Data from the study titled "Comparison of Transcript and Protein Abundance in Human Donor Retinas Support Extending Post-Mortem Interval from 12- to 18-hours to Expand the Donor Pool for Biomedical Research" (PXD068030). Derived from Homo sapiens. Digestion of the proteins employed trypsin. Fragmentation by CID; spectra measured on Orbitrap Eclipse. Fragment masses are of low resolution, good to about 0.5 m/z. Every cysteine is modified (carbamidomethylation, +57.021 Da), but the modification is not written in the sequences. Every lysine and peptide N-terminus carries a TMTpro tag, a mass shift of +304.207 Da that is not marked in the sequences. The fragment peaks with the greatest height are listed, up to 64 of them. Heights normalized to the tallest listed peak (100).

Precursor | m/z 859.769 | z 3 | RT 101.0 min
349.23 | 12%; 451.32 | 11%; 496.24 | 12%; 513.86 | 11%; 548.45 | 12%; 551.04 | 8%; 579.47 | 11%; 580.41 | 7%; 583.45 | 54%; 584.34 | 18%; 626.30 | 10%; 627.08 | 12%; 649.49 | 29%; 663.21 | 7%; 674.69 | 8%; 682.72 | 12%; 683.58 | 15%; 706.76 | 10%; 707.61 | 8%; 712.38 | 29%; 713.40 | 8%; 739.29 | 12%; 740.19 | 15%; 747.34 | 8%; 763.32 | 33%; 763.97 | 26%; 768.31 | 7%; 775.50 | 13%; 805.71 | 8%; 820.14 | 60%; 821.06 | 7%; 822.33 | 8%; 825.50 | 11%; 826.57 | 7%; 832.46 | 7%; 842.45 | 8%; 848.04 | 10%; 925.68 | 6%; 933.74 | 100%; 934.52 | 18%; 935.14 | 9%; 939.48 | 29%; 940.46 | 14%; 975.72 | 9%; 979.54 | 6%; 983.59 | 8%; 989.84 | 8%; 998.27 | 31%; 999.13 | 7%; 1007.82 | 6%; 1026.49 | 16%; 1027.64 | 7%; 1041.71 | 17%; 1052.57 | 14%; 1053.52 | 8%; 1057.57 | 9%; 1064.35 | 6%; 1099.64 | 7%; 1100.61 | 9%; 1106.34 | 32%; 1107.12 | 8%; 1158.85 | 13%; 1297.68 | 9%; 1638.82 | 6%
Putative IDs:
  SSMGMDISAIDLINIESFSSR - confident
Molecular formula: C103[13C]7H182N26[15N]2O38S2
Monoisotopic mass: 2576.2787 Da
Intensity explained: 62%
Source protein: Nucleolar protein 56 (NOP56, O00567)
Location: 250-270
Ions assigned:
ion	m/z
y3	349.23
a2	451.32
y4	496.24
b7²⁺	513.86
y10²⁺ or y5	583.45
b10²⁺	649.49
b11²⁺	706.76
y6	712.38
y6+i	713.40
b12²⁺	763.32
b13²⁺	820.14
y7	825.50
y7+i	826.57
b15²⁺	933.74
y8	939.48
y8+i	940.46
y18-H2O²⁺	975.72
b16²⁺	998.27
b7	1026.49
b7+i	1027.64
b17²⁺	1041.71
y9	1052.57
y9+i	1053.52
b18-H2O²⁺	1106.34
b19²⁺	1158.85
b10	1297.68
b13	1638.82